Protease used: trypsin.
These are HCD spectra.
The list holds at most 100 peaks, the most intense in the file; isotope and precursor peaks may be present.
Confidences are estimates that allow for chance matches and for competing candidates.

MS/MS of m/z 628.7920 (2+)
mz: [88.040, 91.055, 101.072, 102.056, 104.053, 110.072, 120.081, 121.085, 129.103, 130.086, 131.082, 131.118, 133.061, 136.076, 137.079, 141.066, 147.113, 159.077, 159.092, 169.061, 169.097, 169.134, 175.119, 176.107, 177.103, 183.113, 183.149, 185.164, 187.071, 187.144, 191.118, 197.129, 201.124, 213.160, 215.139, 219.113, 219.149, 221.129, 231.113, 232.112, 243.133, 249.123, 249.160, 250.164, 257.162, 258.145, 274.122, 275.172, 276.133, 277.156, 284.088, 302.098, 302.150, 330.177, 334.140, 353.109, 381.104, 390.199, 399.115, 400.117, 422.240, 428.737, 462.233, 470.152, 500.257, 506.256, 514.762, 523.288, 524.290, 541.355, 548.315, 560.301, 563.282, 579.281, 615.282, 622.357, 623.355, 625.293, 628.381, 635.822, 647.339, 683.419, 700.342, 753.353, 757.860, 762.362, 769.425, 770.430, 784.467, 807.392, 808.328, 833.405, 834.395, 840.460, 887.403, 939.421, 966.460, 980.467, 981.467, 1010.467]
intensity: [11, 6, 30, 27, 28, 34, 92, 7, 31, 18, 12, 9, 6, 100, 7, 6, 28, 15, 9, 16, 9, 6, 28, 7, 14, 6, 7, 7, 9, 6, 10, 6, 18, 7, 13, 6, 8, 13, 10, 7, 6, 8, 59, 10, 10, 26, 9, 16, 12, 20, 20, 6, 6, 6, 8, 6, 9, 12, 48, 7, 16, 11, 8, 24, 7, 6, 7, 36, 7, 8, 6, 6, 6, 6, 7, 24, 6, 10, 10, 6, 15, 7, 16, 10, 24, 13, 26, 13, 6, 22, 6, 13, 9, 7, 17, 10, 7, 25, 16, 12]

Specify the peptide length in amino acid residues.
11 amino acid residues.

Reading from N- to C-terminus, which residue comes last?
It is lysine (K).

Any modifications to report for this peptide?
Modifications to report: none.

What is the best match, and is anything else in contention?
EGDDAFVTFQK - 99%

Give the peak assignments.
F immonium 120.08
b_4-18 399.12
y_4 523.29
y_1-18 129.10
Q immonium 101.07
y_1 147.11
a_1 102.06
y_2-17 258.15
y_6 769.43
y_5 622.36
b_5-18 470.15
b_3-18 284.09
y_1-17 130.09
y_2 275.17
b_2-18 169.06
y_3 422.24
a_2 159.08
y_6+i 770.43
D immonium 88.04
y_2-18 257.16
b_2 187.07
internal DAF 334.14
F immonium+i 121.09
b_4-18+i 400.12
y_4+i 524.29
y_7 840.46
b_3 302.10
y_4-17 506.26
y_5+i 623.36

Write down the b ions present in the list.
b2 and b3.

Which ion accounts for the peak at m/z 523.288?
m/z: 523.288 | Ion: y_4 | Description: the last 4 residues (TFQK), charge 1+

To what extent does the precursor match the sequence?
The computed m/z is 628.7933; the error is therefore -2.1 ppm.